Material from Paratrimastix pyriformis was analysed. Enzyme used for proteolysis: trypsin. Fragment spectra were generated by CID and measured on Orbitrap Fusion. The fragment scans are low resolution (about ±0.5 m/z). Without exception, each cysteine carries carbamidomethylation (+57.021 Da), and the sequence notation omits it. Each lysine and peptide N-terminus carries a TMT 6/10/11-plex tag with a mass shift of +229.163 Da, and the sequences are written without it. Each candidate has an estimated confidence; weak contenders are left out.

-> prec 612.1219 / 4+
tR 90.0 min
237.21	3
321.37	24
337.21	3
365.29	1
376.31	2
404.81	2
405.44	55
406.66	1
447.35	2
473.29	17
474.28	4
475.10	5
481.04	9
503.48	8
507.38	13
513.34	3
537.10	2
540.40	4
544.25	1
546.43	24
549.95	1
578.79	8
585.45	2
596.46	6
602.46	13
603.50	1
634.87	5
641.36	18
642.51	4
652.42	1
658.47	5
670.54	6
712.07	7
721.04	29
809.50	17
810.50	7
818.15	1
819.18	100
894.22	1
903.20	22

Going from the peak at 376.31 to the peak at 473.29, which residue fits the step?
A residue mass of 97.05, that of proline (P), matches the observed gap of 96.98.

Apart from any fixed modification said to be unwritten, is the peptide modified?
No.

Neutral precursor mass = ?
That works out to 2444.458 Da: (m/z − 1.00728) × 4.

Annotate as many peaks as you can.
376.31 = y1 +K, 473.29 = y2 +P, 237.21 = y2++, 641.36 = y4 +PA, 321.37 = y4++, 809.50 = y6 +PA, 405.44 = y6++, 503.48 = y8++ +PV, 585.45 = b7++, 634.87 = b8++ +V, 670.54 = b9++ +A, 721.04 = b10++ +T, 819.18 = b12++ +PV, 903.20 = b14++ +PA, 474.28 = y2 isotope, 642.51 = y4 isotope, 810.50 = y6 isotope

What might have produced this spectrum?
* KEVPADAVATPVPAPAPK, confident